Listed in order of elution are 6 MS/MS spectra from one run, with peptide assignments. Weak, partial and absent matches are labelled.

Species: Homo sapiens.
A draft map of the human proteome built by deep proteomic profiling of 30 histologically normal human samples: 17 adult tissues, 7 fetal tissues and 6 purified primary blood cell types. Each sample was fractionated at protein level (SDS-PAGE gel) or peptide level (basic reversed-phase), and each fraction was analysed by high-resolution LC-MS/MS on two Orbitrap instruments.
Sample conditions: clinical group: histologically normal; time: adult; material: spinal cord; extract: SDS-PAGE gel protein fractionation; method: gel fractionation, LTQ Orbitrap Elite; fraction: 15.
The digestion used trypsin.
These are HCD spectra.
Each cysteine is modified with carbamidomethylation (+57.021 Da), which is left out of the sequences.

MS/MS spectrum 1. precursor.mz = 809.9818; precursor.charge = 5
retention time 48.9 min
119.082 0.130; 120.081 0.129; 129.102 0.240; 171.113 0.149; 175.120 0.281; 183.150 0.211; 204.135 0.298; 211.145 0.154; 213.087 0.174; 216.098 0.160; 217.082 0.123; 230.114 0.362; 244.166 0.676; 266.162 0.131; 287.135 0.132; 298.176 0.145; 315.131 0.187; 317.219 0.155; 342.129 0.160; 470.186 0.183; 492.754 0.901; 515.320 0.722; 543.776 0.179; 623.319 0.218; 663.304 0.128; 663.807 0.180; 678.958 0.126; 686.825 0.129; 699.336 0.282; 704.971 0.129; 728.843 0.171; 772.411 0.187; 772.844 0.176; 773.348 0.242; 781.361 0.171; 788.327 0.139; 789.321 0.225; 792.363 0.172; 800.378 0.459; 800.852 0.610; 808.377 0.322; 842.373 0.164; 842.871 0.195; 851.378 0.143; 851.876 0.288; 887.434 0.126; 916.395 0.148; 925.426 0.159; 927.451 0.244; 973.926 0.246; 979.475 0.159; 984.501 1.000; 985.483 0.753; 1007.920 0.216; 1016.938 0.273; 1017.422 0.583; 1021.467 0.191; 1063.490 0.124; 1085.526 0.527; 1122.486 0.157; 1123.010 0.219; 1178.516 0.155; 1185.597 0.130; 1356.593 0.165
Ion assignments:
y2 +GK 204.135
y3 +L 317.219
y5 +PT 515.320
y7 +EQ 772.411
y8 +D 887.434
y9 +P 984.501
y9++ 492.754
b2 +KH 266.162
b5 +EEV 623.319
b11++ 686.825
b13++ +GD 772.844
b14++ +A 808.377
b15++ +S 851.876
b16++ +E 916.395
b17++ +D 973.926
b18++ +S 1017.422
b20++ +PL 1122.486
b29+++ 1021.467
y1-H2O 129.102
b15-H2O++ 842.871
int(SQA) 287.135
int(SPL) 298.176
int(PDE) 342.129
int(PDEQ) 470.186
imm. F 120.081
b13++ isotope 773.348
Top hit: KHEEVSQ[+0.9840]FKEEGDASEDSPLSSASSQAVTPDEQPTLGK
Assignment confidence: 80%
Also possible: KHEEVSQFKEEGDASEDSPLSSASSQAVTPDEQPTLGK selected as M+1 (5%)
Protein's organism: Homo sapiens

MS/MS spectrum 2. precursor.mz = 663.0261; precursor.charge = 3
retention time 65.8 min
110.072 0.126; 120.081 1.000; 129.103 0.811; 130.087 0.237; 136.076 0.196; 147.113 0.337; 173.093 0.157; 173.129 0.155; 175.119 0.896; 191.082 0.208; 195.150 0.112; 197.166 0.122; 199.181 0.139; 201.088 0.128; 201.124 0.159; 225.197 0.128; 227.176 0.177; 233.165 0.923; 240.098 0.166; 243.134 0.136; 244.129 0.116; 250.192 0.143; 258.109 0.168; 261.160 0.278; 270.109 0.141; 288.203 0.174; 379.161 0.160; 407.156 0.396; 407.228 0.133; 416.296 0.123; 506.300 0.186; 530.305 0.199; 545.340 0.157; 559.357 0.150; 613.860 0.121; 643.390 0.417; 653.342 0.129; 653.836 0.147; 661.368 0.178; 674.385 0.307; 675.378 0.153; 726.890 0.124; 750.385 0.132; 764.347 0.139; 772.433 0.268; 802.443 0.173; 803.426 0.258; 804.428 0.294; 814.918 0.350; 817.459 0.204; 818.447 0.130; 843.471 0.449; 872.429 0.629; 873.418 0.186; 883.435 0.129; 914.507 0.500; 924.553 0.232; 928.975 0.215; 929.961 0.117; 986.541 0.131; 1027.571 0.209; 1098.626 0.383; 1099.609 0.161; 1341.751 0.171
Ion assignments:
y1 +R 175.119
y2 +L 288.203
y4 +NQ 530.305
y5 +L 643.390
y6 +E 772.433
y7 +A 843.471
y8 +A 914.507
y10 +AL 1098.626
y11++ +K 613.860
y12 +N[+0.9840] 1341.751
b2 +FL 261.160
y13-NH3++ 726.890
a2 233.165
int(AE-CO) 173.093
int(AE) 201.088
int(EQ-H2O) 240.098
int(LE) 243.134
int(N[+0.9840]K) 244.129
int(EQ) 258.109
imm. F 120.081
Top hit: FLEQQN[+0.9840]KALAAELNQLR
Assignment confidence: 80%
Also possible: FLEQQ[+0.9840]NKALAAELNQLR (10%); FLEQ[+0.9840]QNKALAAELNQLR (10%)
Protein's organism: Homo sapiens

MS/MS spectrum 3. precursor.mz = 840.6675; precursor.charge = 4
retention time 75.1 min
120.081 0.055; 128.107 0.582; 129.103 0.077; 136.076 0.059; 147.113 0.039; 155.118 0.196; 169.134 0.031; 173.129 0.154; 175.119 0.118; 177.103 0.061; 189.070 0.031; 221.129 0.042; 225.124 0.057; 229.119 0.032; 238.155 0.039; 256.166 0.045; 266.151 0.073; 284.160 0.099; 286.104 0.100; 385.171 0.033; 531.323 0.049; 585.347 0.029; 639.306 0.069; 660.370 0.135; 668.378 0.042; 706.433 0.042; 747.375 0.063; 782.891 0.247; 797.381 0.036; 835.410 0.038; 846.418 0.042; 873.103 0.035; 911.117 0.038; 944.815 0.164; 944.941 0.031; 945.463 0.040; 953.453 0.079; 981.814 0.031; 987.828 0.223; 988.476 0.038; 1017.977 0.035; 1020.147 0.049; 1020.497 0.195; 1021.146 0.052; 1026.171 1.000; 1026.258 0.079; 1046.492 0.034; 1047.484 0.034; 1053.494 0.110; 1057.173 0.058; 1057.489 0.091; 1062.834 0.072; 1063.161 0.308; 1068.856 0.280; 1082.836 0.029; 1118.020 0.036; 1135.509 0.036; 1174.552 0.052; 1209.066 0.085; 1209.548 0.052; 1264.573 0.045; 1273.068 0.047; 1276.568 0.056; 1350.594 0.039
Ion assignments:
y1 +R 175.119
y5 531.323
y6 +E 660.370
y8 +AD 846.418
y13++ 747.375
y14++ +A 782.891
y18++ 1017.977
y19++ +A 1053.494
y20++ +E 1118.020
y22+++ +RL 835.410
y23+++ +L 873.103
y24+++ +N 911.117
y25+++ +T 944.815
y26+++ +E 987.828
y27+++ +D 1026.171
y28+++ +Q 1068.856
b2 +[+42.0106]-LQ 284.160
b2-H2O 266.151
a1 128.107
a2 256.166
imm. Y 136.076
Top hit: [+42.0106]-LQDETNLRLEAENNLAAYRQEADEATLAR
Assignment confidence: 99%
Also possible: nothing close
Modifications: acetylation on the N-terminus
Protein's organism: Homo sapiens

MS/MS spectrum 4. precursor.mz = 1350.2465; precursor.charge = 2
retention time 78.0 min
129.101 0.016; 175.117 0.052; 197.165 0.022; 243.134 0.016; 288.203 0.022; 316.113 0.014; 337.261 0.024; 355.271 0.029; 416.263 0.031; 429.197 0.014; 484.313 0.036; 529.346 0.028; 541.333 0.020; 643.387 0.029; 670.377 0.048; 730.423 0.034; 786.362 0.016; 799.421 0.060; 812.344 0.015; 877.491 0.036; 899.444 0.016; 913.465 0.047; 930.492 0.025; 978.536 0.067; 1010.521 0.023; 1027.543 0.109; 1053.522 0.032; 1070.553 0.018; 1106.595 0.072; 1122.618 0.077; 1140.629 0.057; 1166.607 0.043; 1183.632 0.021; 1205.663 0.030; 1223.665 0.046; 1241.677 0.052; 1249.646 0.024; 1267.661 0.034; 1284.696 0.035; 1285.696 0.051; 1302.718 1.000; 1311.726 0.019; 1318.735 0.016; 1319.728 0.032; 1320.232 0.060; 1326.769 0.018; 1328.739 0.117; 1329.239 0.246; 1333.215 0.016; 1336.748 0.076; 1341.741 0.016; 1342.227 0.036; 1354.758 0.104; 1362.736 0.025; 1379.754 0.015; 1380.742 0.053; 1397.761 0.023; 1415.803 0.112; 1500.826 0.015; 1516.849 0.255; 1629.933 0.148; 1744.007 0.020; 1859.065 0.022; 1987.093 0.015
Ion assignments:
y1 +R 175.117
y2 +I 288.203
y3 +Q 416.263
y4 +L 529.346
y5 +N 643.387
y6 +S 730.423
y7 +F 877.491
y8 +T 978.536
y9 +Q 1106.595
y10 +V 1205.663
y11 +P 1302.718
y12 +I 1415.803
y13 +T 1516.849
y14 +I 1629.933
b3 +KLL 355.271
b4 +E 484.313
b5 +G 541.333
b6 +E 670.377
b7 +E 799.421
b8 +N 913.465
b9 +R[+0.9840] 1070.553
b10 +I 1183.632
b12 +TI 1397.761
y11-NH3 1285.696
b3-H2O 337.261
b9-NH3 1053.522
b10-NH3 1166.607
b11-NH3 1267.661
b12-H2O 1379.754
b12-NH3 1380.742
int(LE) 243.134
int(EGE) 316.113
int(LEGE) 429.197
Top hit: KLLEGEENR[+0.9840]ITIPVQTFSNLQIR
Assignment confidence: 98%
Also possible: nothing close
Modifications: citrullination on R9
Protein's organism: Homo sapiens

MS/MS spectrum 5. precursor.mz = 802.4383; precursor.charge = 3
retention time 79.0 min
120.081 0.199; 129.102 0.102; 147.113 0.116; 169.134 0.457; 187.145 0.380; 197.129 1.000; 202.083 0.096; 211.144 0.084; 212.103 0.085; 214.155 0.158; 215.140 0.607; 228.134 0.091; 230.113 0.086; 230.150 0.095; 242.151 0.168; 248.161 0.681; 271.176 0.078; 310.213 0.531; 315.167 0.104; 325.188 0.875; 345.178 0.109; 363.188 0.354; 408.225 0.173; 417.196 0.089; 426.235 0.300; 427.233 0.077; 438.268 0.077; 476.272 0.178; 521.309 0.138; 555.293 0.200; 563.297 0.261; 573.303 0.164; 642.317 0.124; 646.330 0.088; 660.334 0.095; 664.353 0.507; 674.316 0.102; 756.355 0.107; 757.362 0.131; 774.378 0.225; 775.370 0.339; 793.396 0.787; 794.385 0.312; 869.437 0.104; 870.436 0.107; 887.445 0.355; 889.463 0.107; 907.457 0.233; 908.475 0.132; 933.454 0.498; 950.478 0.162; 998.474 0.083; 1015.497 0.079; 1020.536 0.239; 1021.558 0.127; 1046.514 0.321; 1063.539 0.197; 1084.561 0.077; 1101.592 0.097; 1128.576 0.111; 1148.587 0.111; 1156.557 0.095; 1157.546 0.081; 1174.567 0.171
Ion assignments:
y1 +K 147.113
y2 +T 248.161
y3 +D 363.188
y4 +L 476.272
y6 +TS 664.353
y7 +E 793.396
y8 +R[+0.9840] 950.478
b2 +IT 215.140
b10 1101.592
y1-H2O 129.102
y2-H2O 230.150
y3-H2O 345.178
y8-NH3 933.454
b2-H2O 197.129
b3-H2O 310.213
b10-NH3 1084.561
a2 187.145
int(SN) 202.083
int(IP) 211.144
int(QT-H2O) 212.103
int(LQ-CO) 214.155
int(VQ) 228.134
int(QT) 230.113
int(LQ) 242.151
int(IR[+0.9840]) 271.176
int(SNL) 315.167
int(PVQ) 325.188
int(TSLD) 417.196
int(PVQT) 426.235
int(PVQTF) 573.303
int(PVQTFS) 660.334
imm. F 120.081
Top hit: ITIPVQTFSNLQIR[+0.9840]ETSLDTK
Assignment confidence: 95%
Also possible: nothing close
Modifications: citrullination on R14
Protein's organism: Homo sapiens

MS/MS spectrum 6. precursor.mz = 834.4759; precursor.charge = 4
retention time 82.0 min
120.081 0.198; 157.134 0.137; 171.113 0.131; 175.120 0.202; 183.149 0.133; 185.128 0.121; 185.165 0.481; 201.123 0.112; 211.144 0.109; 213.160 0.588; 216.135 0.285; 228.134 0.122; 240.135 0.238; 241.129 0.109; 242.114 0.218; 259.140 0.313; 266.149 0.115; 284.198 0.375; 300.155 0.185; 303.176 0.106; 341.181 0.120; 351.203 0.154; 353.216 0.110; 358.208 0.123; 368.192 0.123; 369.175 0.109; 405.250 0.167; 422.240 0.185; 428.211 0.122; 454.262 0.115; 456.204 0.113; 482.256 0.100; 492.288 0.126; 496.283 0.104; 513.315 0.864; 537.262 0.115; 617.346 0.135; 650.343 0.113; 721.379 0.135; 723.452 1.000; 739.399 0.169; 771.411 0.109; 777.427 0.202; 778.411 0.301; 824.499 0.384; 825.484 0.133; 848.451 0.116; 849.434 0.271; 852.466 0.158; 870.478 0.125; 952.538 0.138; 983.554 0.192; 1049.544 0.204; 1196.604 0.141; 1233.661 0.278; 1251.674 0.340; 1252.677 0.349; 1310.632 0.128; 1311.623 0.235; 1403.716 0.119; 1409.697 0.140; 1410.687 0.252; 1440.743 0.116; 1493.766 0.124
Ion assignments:
y1 +R 175.120
y2 +Q 303.176
y4 +PL 513.315
y6 +PI 723.452
y7 +T 824.499
b2 +VL 213.160
b3 +A 284.198
y4-NH3 496.283
y11-H2O++ 617.346
b8-H2O 739.399
a2 185.165
int(ALD) 300.155
int(PTTQ) 428.211
Top hit: VLALDSASILLMVQGTVIASTPTTQTPIPLQR
Assignment confidence: 90%
Also possible: nothing close
Modifications: none
Protein's organism: Homo sapiens